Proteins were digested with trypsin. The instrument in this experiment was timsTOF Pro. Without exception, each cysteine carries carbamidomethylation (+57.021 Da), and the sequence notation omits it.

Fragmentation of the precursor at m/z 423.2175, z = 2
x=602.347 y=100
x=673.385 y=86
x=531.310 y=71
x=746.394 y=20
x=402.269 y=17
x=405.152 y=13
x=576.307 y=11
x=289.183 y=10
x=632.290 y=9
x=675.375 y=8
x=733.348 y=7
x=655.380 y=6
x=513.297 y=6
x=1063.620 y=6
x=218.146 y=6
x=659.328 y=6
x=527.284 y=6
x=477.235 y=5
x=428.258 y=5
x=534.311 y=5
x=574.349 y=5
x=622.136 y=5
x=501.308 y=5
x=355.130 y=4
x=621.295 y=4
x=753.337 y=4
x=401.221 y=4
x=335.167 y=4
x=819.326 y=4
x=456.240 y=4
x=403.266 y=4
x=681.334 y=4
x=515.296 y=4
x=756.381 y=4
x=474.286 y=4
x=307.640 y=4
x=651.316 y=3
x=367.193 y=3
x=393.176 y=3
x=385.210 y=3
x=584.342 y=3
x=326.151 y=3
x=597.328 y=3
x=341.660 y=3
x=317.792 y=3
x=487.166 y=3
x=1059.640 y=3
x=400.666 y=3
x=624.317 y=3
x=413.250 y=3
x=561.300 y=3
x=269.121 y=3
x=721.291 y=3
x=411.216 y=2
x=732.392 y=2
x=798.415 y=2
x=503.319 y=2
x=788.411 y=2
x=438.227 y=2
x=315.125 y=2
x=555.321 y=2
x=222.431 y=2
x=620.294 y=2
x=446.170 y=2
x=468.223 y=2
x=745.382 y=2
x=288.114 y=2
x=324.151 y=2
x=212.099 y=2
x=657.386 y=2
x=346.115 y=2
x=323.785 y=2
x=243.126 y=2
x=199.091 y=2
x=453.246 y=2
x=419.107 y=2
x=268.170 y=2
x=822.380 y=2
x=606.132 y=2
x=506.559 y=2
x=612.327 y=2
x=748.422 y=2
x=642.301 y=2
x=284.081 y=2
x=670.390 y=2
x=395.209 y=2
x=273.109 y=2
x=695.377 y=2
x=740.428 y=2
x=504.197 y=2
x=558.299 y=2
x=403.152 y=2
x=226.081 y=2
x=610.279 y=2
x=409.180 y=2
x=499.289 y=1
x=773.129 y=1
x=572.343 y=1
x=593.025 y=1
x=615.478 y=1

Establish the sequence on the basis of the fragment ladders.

The 2+ precursor ion, m/z 423.2175, has neutral mass 844.420 Da.

The y ladder begins at 19.018 (water plus a proton) and is read from the C-terminus:
y2 218.146: +199.128 = a gap that fits A + K (order open)
y3 289.183: +71.037 = A
y4 402.269: +113.086 = L/I
y5 531.310: +129.041 = E
y6 602.347: +71.037 = A
y7 673.385: +71.038 = A
y8 788.411: +115.026 = D
From the last y ion to the whole peptide (MH+): 57.02 = G

That gives GDAAELA<199.128>; these steps do not settle the rest. L is written for L/I.

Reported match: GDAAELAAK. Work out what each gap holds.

Gap 199.128 -> AK (199.132)
The whole peptide comes to 844.429 Da, against 844.420 measured.

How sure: secure
Peak identities: {"y2": 218.146, "y3": 289.183, "y4": 402.269, "y5": 531.310, "y6": 602.347, "y7": 673.385, "y8": 788.411, "b4": 315.125, "y5-18": 513.297, "y6-18": 584.342, "y7-18": 655.380, "b3-18": 226.081, "b7-18": 610.279}